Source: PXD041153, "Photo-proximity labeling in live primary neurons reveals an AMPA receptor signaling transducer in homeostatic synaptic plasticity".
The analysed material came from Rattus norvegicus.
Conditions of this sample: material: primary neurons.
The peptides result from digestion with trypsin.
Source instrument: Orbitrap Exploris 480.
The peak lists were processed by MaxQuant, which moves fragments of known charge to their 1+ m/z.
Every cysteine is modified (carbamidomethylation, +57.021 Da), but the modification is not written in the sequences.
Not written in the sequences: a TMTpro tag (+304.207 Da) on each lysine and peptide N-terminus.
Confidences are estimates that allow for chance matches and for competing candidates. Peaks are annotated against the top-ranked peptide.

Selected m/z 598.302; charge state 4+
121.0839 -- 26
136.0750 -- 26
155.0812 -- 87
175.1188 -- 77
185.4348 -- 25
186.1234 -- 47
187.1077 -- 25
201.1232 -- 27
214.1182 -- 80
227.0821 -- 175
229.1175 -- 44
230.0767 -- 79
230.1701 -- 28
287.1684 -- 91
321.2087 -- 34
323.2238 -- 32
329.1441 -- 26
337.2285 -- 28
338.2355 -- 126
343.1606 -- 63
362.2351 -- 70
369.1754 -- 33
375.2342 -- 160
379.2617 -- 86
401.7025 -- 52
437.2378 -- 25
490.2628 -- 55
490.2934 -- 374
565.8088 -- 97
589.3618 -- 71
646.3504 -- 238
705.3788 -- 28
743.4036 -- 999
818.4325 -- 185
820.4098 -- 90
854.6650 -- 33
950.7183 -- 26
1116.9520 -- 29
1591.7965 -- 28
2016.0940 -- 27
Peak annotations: 175.1188: y1 +R, 375.2342: y3 +LS, 490.2628: y4 +D, 646.3504: y6 +GV, 743.4036: y7 +P, 362.2351: b1 +G, 490.2934: b2 +Q, 589.3618: b3 +V, 818.4325: b6 +GGD, 155.0812: int PG, 186.1234: int VN-CO, 201.1232: int LS, 214.1182: int VN, 229.1175: int VE, 230.0767: int GGD, 329.1441: int DVN, 343.1606: int NVE, 369.1754: int PGVD
Best hit: GQVGGDVNVEMDAAPGVDLSR (prob. 0.90)
Mods: only the fixed ones; Molecular formula: C93[13C]7H165N27[15N]2O36S; Matched intensity: 71%; Bonds covered: 9 of 20; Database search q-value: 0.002; Observed mass: 2389.179 Da; Order not fixed by the main ion series: G4-D6, V7-A14, G16-V17, L19-S20